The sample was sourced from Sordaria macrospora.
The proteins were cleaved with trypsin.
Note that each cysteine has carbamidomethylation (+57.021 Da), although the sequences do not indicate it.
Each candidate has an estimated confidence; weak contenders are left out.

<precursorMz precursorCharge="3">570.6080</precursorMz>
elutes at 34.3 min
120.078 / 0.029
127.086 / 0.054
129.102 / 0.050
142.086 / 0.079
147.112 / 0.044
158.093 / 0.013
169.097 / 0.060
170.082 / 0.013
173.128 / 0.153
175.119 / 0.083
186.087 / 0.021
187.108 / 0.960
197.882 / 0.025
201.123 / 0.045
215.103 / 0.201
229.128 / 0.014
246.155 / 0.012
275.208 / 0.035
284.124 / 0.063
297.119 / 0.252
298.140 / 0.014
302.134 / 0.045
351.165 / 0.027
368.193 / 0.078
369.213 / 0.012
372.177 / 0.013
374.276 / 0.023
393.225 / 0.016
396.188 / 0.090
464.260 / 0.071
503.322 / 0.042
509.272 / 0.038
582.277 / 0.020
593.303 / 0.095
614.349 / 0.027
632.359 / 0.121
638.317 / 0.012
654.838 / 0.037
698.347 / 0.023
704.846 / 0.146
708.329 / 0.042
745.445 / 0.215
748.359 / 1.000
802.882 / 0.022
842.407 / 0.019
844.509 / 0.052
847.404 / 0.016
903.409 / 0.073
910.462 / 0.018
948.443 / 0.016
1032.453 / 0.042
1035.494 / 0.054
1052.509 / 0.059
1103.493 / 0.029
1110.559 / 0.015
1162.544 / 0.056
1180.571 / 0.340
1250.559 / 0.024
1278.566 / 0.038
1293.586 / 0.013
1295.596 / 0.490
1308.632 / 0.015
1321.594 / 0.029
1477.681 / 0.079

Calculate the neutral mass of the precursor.
1708.802 Da, i.e. (m/z − 1.00728) × 3.

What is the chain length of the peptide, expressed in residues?
Length: 15 residues.

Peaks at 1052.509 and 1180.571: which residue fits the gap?
Spacing 128.062 -> glutamine (Q), residue mass 128.059.

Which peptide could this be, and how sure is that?
DVSIDQSTRDEAFAR, 99%

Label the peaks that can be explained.
120.078 immonium F; 158.093 y1-NH3; 173.128 int. SI-CO; 175.119 y1; 187.108 a2; 201.123 int. SI; 215.103 b2; 229.128 y2-NH3; 246.155 y2; 284.124 b3-H2O; 302.134 b3; 393.225 y3; 464.260 y4; 582.277 y10-NH3(2+); 593.303 y5; 704.846 y12(2+); 708.329 y6; 748.359 y13(2+); 847.404 y7-NH3; 948.443 y8-NH3; 1052.509 y9; 1180.571 y10; 1278.566 y11-NH3; 1295.596 y11

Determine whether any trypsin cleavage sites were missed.
1 missed: after R9.

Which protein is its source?
Dynein heavy chain, cytoplasmic (SMACR_00761, A0A8S9A2I0), residues 3924 to 3938.

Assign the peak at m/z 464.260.
The peak at m/z 464.260 belongs to y4, i.e. the last 4 residues (AFAR), charge 1+.

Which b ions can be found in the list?
b2 and b3.